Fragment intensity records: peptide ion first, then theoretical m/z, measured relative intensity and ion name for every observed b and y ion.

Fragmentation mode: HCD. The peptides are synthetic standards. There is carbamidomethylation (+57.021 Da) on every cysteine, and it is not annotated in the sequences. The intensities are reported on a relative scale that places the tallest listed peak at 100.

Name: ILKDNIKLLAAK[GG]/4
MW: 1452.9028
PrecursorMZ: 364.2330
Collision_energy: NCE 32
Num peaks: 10
227.175 30 b2
261.156 100 y1
332.193 38 y2
413.263 19 b7++
469.805 19 b8++
470.297 24 b4
584.340 61 b5
697.424 38 b6
825.519 46 b7
938.603 13 b8

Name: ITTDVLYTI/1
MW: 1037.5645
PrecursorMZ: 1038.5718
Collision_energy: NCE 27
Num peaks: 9
215.139 13 b2
233.150 11 y2
396.213 4 y3
431.214 36 b4
509.297 2 y4
530.282 100 b5
643.366 42 b6
806.429 20 b7
907.477 8 b8

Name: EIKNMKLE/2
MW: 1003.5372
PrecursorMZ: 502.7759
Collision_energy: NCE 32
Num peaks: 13
148.060 87 y1
243.134 27 b2
261.145 77 y2
381.713 80 y6++
389.239 50 y3
429.249 19 b7++
438.255 22 y7++
485.272 45 b4
520.280 34 y4
616.312 25 b5
634.323 69 y5
744.407 25 b6
762.418 100 y6

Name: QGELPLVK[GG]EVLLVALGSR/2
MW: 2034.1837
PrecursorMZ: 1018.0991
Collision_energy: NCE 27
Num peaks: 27
175.119 5 y1
186.087 4 b2
262.151 2 y2
315.130 27 b3
319.172 9 y3
428.214 10 b4
432.257 8 y4
503.294 27 y5
525.267 3 b5
602.362 16 y6
638.351 5 b6
699.427 9 y12++
715.446 16 y7
737.419 8 b7
804.496 100 y14++
828.530 16 y8
861.038 20 y15++
927.599 16 y9
979.557 4 b8
1056.641 30 y10
1108.600 3 b9
1298.779 53 y11
1397.848 24 y12
1433.836 3 b12
1510.932 6 y13
1607.984 52 y14
1721.068 3 y15

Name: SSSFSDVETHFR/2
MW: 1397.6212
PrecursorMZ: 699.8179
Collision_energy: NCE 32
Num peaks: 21
175.071 18 b2
175.119 13 y1
262.103 13 b3
322.187 18 y2
394.706 3 y6++
409.172 3 b4
452.220 3 y7++
459.246 18 y3
495.736 13 y8++
560.294 40 y4
569.270 12 y9++
611.231 4 b6
612.786 13 y10++
656.302 5 y11++
689.337 54 y5
710.299 1 b7
788.405 47 y6
903.432 46 y7
990.464 100 y8
1137.532 24 y9
1224.564 16 y10

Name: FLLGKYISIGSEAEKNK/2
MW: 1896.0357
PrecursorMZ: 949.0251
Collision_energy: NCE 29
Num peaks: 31
147.113 4 y1
261.156 100 y2
374.244 20 b3
389.251 21 y3
431.265 9 b4
518.293 13 y4
559.360 26 b5
589.330 17 y5
590.342 5 b11++
718.373 4 y6
722.424 39 b6
733.896 12 y13++
762.407 30 y14++
805.405 14 y7
818.949 37 y15++
835.508 32 b7
862.427 46 y8
875.491 5 y16++
875.972 23 b16++
922.540 10 b8
975.511 22 y9
1035.624 14 b9
1062.543 70 y10
1092.645 6 b10
1175.627 46 y11
1308.720 5 b12
1338.690 59 y12
1466.785 5 y13
1508.800 8 b14
1523.806 17 y14
1636.891 8 y15

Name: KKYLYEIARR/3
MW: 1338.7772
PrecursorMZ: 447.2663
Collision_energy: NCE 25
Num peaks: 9
129.102 63 b2++
175.119 8 y1
257.197 8 b2
258.174 10 y4++
402.257 4 y3
404.227 6 y6++
460.769 14 y7++
542.301 100 y8++
606.348 90 y9++